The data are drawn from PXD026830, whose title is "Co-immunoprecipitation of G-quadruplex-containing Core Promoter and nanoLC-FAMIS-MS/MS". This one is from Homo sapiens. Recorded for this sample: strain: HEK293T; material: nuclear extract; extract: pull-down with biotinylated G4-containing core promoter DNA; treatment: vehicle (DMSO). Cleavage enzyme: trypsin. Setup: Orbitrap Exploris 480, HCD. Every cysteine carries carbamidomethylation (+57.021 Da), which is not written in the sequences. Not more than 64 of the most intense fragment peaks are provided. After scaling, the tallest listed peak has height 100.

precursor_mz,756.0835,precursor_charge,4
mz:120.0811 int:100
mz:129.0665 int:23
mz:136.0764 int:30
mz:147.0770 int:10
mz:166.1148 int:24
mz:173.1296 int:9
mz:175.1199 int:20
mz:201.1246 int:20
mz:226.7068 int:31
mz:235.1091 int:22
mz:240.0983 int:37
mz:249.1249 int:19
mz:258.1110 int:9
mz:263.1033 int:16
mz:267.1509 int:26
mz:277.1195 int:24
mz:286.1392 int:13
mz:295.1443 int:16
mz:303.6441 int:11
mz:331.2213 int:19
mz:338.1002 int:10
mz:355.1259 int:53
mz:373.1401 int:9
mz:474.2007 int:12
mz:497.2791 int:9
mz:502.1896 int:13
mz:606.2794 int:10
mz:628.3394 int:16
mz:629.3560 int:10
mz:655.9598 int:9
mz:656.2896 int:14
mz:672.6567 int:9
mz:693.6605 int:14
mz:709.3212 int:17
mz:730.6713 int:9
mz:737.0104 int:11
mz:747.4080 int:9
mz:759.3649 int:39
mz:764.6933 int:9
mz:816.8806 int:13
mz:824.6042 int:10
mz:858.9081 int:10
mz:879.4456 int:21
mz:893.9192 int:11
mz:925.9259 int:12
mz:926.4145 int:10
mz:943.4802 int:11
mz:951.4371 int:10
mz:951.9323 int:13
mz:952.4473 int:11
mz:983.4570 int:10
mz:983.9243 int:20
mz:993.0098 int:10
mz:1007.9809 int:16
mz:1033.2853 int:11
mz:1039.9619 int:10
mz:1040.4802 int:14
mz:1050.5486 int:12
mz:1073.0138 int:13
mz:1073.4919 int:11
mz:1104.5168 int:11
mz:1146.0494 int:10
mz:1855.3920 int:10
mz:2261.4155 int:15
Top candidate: EQDFFFELDAM[Oxidation]DHLQSFIADCDRR
Estimated confidence: strong, 90%
Next best: -
Elemental formula: C131H189N35O44S2 | Calculated monoisotopic mass: 3020.3069 Da | Mass error: -0.7 ppm | Matched intensity: 43% | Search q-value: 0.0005 | Source protein: Putative RNA-binding protein Luc7-like 2 (LUC7L2, Q9Y383)
Ion assignments: 175.1199 = y1 | 331.2213 = y2 | 166.1148 = y2++ | 606.2794 = y4 | 303.6441 = y4++ | 759.3649 = y12++ | 816.8806 = y13++ | 925.9259 = y15++ | 655.9598 = y16+++ | 1039.9619 = y17++ | 693.6605 = y17+++ | 1104.5168 = y18++ | 258.1110 = b2 | 373.1401 = b3 | 893.9192 = y15-CH4SO++ | 1007.9809 = y17-CH4SO++ | 240.0983 = b2-H2O | 355.1259 = b3-H2O | 502.1896 = b4-H2O | 120.0811 = Imm-F | 656.2896 = y16+++ M+1